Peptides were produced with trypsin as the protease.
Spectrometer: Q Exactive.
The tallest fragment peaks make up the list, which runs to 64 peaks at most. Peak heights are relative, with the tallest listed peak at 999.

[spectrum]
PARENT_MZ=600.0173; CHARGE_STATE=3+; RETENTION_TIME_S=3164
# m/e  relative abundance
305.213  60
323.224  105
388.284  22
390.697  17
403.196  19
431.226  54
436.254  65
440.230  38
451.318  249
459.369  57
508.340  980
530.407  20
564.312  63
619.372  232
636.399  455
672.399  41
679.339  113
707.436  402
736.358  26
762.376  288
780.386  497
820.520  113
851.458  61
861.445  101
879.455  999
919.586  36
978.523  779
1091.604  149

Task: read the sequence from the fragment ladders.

Precursor m/z 600.0173 at 3+ works out to 1797.030 Da neutral mass.

Reading the y ions from the C-terminus, with water plus a proton (19.018) as the start:
y1 451.318: +432.300 = K(+304.21)
y2 508.340: +57.022 = G
y3 636.399: +128.059 = Q
y4 707.436: +71.037 = A
y5 820.520: +113.084 = L/I
y6 919.586: +99.066 = V
Gap from the last y ion to MH+: 878.45 = a stretch of undetermined residues

We read the b series from the N-terminus, starting from a proton (1.007):
b1 436.254: +435.247 = M with the terminal +304.21
b2 564.312: +128.058 = Q
b3 679.339: +115.027 = D
b4 780.386: +101.047 = T
b5 879.455: +99.069 = V
b6 978.523: +99.068 = V
b7 1091.604: +113.081 = L/I

With a calculated mass of 1797.032 Da, (+304.21)-MQDTVVLAQGK(+304.21) is the matched peptide. These steps cannot tell L from I.

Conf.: firm
Matched peaks:
mz,ion
305.213,whole tag
436.254,b1
451.318,y1
508.340,y2
564.312,b2
619.372,y3-NH3
636.399,y3
679.339,b3
707.436,y4
762.376,b4-H2O
780.386,b4
820.520,y5
851.458,a5
861.445,b5-H2O
879.455,b5
919.586,y6
978.523,b6
1091.604,b7